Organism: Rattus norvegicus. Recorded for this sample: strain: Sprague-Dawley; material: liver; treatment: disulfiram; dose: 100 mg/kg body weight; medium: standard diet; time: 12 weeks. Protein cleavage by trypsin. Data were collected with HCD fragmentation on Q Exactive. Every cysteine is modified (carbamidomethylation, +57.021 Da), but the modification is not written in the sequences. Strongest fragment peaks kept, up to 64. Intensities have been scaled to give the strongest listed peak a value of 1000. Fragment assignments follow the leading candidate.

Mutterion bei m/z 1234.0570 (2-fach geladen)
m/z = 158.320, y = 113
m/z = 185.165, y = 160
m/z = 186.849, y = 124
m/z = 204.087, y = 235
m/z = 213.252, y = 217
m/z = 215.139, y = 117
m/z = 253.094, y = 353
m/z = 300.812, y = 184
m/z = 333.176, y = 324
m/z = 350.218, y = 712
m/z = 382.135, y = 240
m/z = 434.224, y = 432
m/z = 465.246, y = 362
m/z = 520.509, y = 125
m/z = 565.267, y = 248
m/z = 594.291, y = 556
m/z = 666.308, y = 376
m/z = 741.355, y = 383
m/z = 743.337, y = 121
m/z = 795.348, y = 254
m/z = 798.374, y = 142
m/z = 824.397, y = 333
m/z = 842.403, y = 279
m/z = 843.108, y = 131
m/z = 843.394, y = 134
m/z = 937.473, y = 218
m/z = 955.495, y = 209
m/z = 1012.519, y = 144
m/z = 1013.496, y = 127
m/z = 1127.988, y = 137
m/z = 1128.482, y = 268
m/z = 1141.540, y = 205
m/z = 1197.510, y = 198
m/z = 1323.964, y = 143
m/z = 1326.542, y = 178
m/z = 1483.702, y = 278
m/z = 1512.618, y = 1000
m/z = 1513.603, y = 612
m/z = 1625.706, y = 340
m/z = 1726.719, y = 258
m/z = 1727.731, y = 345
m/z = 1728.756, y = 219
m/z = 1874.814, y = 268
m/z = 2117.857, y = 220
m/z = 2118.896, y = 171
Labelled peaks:
| m/z | ion |
|---|---|
| 185.165 | a2 |
| 215.139 | int(TL) |
| 253.094 | int(HN[+0.9840]) |
| 333.176 | y3 |
| 350.218 | b3 |
| 382.135 | int(HN[+0.9840]E) |
| 434.224 | y4 |
| 465.246 | b4 |
| 565.267 | y5 |
| 594.291 | b5 |
| 666.308 | y6 |
| 741.355 | b6 |
| 795.348 | y7 |
| 824.397 | b7-H2O |
| 842.403 | b7 |
| 937.473 | b8-H2O |
| 955.495 | b8 |
| 1012.519 | b9 |
| 1127.988 | y19 2+ |
| 1128.482 | y19 2+ M+1 |
| 1141.540 | b10 |
| 1197.510 | y10 |
| 1326.542 | y11 |
| 1512.618 | y13 |
| 1625.706 | y14 |
| 1726.719 | y15 |
| 1727.731 | y15 M+1 |
| 2117.857 | y18 |
Sequence: VIHN[+0.9840]EFTLGEECELETMTGEK
Confidence: very high
Mods: deamidation on N4 | Chemical formula: C104H163N25O40S2 | Monoisotopic mass: 2466.0931 Da | Share of listed intensity explained: 73% | Backbone bonds with an ion: 15 of 20 | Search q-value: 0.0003 | Taxon: Rattus norvegicus